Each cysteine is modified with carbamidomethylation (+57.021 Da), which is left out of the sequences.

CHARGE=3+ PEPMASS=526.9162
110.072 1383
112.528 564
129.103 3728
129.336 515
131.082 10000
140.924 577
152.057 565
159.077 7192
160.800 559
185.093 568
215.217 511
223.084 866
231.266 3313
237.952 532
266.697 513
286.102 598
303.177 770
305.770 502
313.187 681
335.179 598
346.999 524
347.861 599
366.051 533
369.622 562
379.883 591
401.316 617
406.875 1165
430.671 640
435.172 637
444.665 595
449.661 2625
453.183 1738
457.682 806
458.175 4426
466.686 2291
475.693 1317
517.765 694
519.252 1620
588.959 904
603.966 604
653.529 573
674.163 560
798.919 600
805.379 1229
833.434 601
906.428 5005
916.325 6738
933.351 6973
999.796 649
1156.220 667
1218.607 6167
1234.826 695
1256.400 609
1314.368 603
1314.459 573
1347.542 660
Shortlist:
1. SASDPSKTGTQSEQR: high, 99%
PTMs: none; Elemental formula: C61H103N21O28; Calculated mass: 1577.7281 Da; Precursor mass error: -0.9 ppm; Matched intensity: 37%; Cleavages seen: 7 of 14; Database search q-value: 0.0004; Protein: Kinesin-like protein KIF26A (Kif26a, Q52KG5); Measured neutral mass: 1577.727 Da; Residues whose order the peaks leave open: S1-A2, S3-D4, P5-S6, G9-Q11, S12-E13, Q14-R15
Fragment ions: 131.082 = a2, 159.077 = b2, 303.177 = y2, 313.187 = internal PSK, 517.765 = y9^2+, 519.252 = y4, 805.379 = y7, 906.428 = y8, 1218.607 = y11

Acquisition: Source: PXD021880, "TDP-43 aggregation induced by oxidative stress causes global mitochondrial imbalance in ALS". Sample source (organism): Mus musculus. Cleavage enzyme: trypsin. Source instrument: Q Exactive HF. Multiply charged fragments may be listed at their singly charged m/z, since the data were charge-deconvoluted.